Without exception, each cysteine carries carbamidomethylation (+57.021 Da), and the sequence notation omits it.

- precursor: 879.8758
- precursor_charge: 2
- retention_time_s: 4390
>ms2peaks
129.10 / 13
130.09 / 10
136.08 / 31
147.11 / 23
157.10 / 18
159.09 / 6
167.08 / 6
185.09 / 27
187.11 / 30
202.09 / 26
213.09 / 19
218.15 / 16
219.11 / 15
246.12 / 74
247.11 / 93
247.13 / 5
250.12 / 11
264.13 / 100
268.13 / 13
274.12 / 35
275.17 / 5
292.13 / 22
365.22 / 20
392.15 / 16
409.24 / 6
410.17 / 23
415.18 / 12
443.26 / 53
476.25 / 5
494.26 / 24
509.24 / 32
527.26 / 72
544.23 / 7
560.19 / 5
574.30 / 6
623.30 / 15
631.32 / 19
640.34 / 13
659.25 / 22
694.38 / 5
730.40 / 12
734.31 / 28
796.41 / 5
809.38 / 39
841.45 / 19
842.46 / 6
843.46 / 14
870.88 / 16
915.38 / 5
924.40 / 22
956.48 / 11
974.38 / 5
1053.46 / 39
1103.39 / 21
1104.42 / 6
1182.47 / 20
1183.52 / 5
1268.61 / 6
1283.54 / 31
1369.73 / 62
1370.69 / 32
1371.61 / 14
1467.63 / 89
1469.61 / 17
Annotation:
y1 +K: 147.11
y2 +A: 218.15
y3 +F: 365.22
y4 +E: 494.26
y5 +E: 623.30
y6 +W: 809.38
y7 +D: 924.40
y8 +E: 1053.46
y10 +TE: 1283.54
y12 +PS: 1467.63
y12 2+: 734.31
b2 +QY: 292.13
y1-H2O: 129.10
y1-NH3: 130.09
y4-H2O: 476.25
b2-H2O: 274.12
a2: 264.13
precursor-H2O 2+: 870.88
int(PSTE): 415.18
int(PSTEED): 659.25
imm. Y: 136.08
imm. W: 159.09
First choice: QYPSTEEDWEEFAK, probability 99%
Molecular formula: C79H107N17O29
Calculated monoisotopic mass: 1757.7421 Da
Precursor error: -2.8 ppm
Source protein: Casein kinase II subunit beta (CKB1, P43639)
Location: 257-270
Taxon: Saccharomyces cerevisiae
Residues whose order the peaks leave open: Q1-Y2, P3-S4, T5-E6

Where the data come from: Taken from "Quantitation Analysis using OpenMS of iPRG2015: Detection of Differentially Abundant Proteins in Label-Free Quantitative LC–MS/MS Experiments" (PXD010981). The sample originates from Saccharomyces cerevisiae. Experimental condition: strain: S288c (ATCC 204508); material: tryptic digest of whole cells with spiked-in protein digests; spike-in mixture: sample 1. The protease here was trypsin. For these measurements the instrument was Q Exactive and fragmentation was done by HCD.